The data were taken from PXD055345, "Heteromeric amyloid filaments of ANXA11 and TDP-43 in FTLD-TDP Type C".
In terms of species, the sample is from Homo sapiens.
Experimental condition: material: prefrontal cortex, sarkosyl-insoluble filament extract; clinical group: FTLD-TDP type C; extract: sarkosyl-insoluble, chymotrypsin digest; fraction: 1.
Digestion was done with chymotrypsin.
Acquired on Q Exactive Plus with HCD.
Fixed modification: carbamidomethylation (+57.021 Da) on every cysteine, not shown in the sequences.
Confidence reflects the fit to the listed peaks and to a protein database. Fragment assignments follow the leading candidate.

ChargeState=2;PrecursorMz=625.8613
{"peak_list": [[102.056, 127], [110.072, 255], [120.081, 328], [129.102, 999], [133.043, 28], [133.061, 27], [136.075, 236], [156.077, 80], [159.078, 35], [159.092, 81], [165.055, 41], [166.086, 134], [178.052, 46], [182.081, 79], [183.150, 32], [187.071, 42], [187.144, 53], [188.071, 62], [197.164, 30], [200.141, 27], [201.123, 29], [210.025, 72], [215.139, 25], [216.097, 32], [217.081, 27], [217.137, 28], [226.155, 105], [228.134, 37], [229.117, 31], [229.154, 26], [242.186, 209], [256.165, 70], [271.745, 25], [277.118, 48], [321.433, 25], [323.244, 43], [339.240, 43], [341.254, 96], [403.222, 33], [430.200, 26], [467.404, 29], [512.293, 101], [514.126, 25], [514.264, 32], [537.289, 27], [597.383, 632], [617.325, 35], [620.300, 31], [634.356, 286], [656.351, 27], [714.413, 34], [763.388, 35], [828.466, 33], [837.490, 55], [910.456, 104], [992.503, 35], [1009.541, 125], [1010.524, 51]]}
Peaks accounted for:
120.081 → imm(F)
634.356 → y5+
136.075 → imm(Y)
242.186 → b2+
102.056 → imm(E)
1009.541 → y8+
910.456 → y7+
341.254 → b3+
182.081 → y1+
339.240 → int. PKL
323.244 → b3-H2O+
992.503 → y8-NH3+
763.388 → y6+
617.325 → y5-NH3+
714.413 → b6+
First choice: LKVFEPKLNY
Chance of being right: 99%
Mods: none
Precursor error: +0.8 ppm
Cleavages seen: 6 of 9
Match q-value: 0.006
Source protein: AP-2 complex subunit mu (AP2M1, Q96CW1)
Protein's organism: Homo sapiens
Neutral mass: 1249.708 Da
Order taken from the database: L1-K2, K7-N9